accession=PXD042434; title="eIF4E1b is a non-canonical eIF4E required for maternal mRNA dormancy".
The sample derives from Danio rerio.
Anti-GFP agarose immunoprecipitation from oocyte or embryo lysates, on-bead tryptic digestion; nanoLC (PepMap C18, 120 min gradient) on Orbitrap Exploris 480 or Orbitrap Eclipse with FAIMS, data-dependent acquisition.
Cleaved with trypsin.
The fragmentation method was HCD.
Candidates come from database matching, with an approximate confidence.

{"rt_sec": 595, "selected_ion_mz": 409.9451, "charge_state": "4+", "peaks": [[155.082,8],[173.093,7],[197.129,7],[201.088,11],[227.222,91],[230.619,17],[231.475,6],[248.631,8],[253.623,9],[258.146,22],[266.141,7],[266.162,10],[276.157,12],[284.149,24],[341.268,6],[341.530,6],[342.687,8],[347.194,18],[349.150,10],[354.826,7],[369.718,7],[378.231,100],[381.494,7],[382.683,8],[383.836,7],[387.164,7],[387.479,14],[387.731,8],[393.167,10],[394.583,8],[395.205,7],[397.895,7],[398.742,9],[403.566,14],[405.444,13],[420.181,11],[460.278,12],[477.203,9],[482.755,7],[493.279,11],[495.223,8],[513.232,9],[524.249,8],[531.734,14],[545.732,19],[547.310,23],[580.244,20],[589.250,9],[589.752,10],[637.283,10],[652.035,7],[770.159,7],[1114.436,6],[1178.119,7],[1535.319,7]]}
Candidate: HKEEAEDNHSLAEK
Estimated confidence: firm
PTMs: none | Formula: C67H105N21O27 | Monoisotopic mass: 1635.7489 Da | Error: +1.5 ppm | Cleavages seen: 9 of 13 | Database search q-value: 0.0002 | Organism: Danio rerio | Neutral mass: 1635.751 Da | Residues the ladder does not order: H1-K2, A5-D7, E13-K14
Marked peaks:
* 276.157 = y2
* 347.194 = y3
* 460.278 = y4
* 547.310 = y5
* 342.687 = y6++
* 266.162 = b2
* 395.205 = b3
* 524.249 = b4
* 420.181 = b7++
* 477.203 = b8++
* 545.732 = b9++
* 589.250 = b10++
* 393.167 = b10+++
* 258.146 = y2-H2O
* 513.232 = y9-NH3++
* 253.623 = b4-H2O++
* 580.244 = b10-H2O++
* 637.283 = b11-NH3++
* 405.444 = precursor-H2O++++
* 589.752 = b10++ isotope